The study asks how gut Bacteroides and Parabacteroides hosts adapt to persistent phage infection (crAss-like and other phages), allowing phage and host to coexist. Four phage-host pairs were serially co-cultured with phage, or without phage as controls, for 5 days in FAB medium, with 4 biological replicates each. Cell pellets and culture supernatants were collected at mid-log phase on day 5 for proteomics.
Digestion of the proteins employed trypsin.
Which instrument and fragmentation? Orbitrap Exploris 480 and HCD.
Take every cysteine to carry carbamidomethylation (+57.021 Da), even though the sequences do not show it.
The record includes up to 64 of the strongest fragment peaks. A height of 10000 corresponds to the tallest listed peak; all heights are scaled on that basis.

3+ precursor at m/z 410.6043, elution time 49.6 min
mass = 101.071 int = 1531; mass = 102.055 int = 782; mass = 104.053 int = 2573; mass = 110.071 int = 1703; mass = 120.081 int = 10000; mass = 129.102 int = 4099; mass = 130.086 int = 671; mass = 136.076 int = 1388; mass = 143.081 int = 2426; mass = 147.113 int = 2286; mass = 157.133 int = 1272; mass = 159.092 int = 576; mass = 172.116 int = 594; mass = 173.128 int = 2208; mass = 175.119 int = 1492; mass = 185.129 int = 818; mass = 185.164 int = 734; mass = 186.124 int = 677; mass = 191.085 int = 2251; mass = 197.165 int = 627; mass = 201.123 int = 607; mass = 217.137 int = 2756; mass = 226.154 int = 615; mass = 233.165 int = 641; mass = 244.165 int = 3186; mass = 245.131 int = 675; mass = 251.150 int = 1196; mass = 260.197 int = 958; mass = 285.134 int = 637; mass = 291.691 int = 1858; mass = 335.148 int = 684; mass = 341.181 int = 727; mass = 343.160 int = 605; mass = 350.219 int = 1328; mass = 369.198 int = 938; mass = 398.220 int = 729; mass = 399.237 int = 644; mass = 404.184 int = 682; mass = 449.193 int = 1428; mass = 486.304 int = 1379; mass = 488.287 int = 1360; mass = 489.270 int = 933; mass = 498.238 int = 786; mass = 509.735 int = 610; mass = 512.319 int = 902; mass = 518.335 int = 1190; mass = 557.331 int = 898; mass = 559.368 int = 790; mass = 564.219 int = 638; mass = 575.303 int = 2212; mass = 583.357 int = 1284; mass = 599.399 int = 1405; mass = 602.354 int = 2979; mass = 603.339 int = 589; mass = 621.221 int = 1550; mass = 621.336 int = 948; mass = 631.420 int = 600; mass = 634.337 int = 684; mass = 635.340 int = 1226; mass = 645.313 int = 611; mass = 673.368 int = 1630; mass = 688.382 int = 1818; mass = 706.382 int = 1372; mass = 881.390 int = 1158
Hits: {"KIYILLNKPK": "high"}
Elemental formula: C60H104N14O13; Monoisotopic mass: 1228.7907 Da; Observed mass: 1228.791 Da; Order not fixed by the main ion series: K1-I4, N7-K8
Interpreted peaks:
mass = 101.071 int = 1531 ion = ?; mass = 102.055 int = 782 ion = ?; mass = 104.053 int = 2573 ion = ?; mass = 110.071 int = 1703 ion = ?; mass = 120.081 int = 10000 ion = ?; mass = 129.102 int = 4099 ion = y1-H2O; mass = 130.086 int = 671 ion = y1-NH3; mass = 136.076 int = 1388 ion = immonium Y; mass = 143.081 int = 2426 ion = ?; mass = 147.113 int = 2286 ion = y1; mass = 157.133 int = 1272 ion = ?; mass = 159.092 int = 576 ion = ?; mass = 172.116 int = 594 ion = ?; mass = 173.128 int = 2208 ion = ?; mass = 175.119 int = 1492 ion = ?; mass = 185.129 int = 818 ion = ?; mass = 185.164 int = 734 ion = ?; mass = 186.124 int = 677 ion = ?; mass = 191.085 int = 2251 ion = ?; mass = 197.165 int = 627 ion = ?; mass = 201.123 int = 607 ion = ?; mass = 217.137 int = 2756 ion = ?; mass = 226.154 int = 615 ion = y2-H2O; mass = 233.165 int = 641 ion = ?; mass = 244.165 int = 3186 ion = y2; mass = 245.131 int = 675 ion = ?; mass = 251.150 int = 1196 ion = ?; mass = 260.197 int = 958 ion = ?; mass = 285.134 int = 637 ion = ?; mass = 291.691 int = 1858 ion = ?; mass = 335.148 int = 684 ion = ?; mass = 341.181 int = 727 ion = ?; mass = 343.160 int = 605 ion = ?; mass = 350.219 int = 1328 ion = ?; mass = 369.198 int = 938 ion = ?; mass = 398.220 int = 729 ion = ?; mass = 399.237 int = 644 ion = ?; mass = 404.184 int = 682 ion = ?; mass = 449.193 int = 1428 ion = ?; mass = 486.304 int = 1379 ion = y4; mass = 488.287 int = 1360 ion = ?; mass = 489.270 int = 933 ion = ?; mass = 498.238 int = 786 ion = ?; mass = 509.735 int = 610 ion = ?; mass = 512.319 int = 902 ion = ?; mass = 518.335 int = 1190 ion = b4; mass = 557.331 int = 898 ion = ?; mass = 559.368 int = 790 ion = ?; mass = 564.219 int = 638 ion = ?; mass = 575.303 int = 2212 ion = ?; mass = 583.357 int = 1284 ion = ?; mass = 599.399 int = 1405 ion = ?; mass = 602.354 int = 2979 ion = ?; mass = 603.339 int = 589 ion = ?; mass = 621.221 int = 1550 ion = ?; mass = 621.336 int = 948 ion = ?; mass = 631.420 int = 600 ion = b5; mass = 634.337 int = 684 ion = ?; mass = 635.340 int = 1226 ion = ?; mass = 645.313 int = 611 ion = ?; mass = 673.368 int = 1630 ion = ?; mass = 688.382 int = 1818 ion = ?; mass = 706.382 int = 1372 ion = ?; mass = 881.390 int = 1158 ion = ?
Probably mixed in: VLHFIGDNCR, 3+, precursor 410.87. Ions: 175.119 y1, 335.148 y2, 350.219 b3, 449.193 y3, 564.219 y4, 881.390 y7